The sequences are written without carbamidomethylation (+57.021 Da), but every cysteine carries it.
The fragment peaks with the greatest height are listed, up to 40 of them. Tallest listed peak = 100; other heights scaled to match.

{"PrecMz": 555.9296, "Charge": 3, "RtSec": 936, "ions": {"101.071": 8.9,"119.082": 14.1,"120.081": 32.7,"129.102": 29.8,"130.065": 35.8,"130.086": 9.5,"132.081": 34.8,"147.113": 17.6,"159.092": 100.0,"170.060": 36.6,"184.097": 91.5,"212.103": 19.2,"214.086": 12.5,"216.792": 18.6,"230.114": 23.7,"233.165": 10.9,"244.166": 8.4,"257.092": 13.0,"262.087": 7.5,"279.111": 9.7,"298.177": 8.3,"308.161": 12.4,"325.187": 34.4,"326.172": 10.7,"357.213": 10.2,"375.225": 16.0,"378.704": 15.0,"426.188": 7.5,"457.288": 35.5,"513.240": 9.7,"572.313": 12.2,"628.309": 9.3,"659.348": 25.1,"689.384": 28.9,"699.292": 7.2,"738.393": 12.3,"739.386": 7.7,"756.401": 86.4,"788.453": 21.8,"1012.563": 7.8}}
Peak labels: y1 +K = 147.113, y2 +P = 244.166, y4 +GR = 457.288, y5 +D = 572.313, y6 +S = 659.348, y7 +P = 756.401, y7(2+) = 378.704, y1-18 = 129.102, y1-17 = 130.086, y7-18 = 738.393, int. PSDGR = 513.240, imm. F = 120.081, imm. W = 159.092
Possible identities:
1. WSFM[+15.9949]NK[+100.0160]PSDGRPK (prob. 99%)
Mods: oxidation on M4 and succinylation on K6 | Elemental formula: C73H108N20O23S | Calculated mass: 1664.7617 Da | Mass error: +3.2 ppm | Backbone bonds with an ion: 6 of 12 | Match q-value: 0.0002 | Protein: NADH dehydrogenase [ubiquinone] flavoprotein 1, mitochondrial (Ndufv1, Q91YT0) | Organism: Mus musculus

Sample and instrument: organism=Mus musculus. Brain tissue lysed in urea buffer with nicotinamide and trichostatin A, trypsin-digested, succinyllysine peptides enriched with antibody beads, C18 ZipTip desalting; EASY-nLC 1200 reverse-phase gradient, Q Exactive HF(-X) data-dependent HCD, label-free quantification. Experimental condition: strain: C57BL/6; material: brain tissue; treatment: sham (saline injection); time: 3 days after surgery; extract: succinyllysine-enriched peptides. Enzymatic digestion was performed using trypsin. Spectra were acquired by HCD fragmentation; the instrument was Q Exactive HF.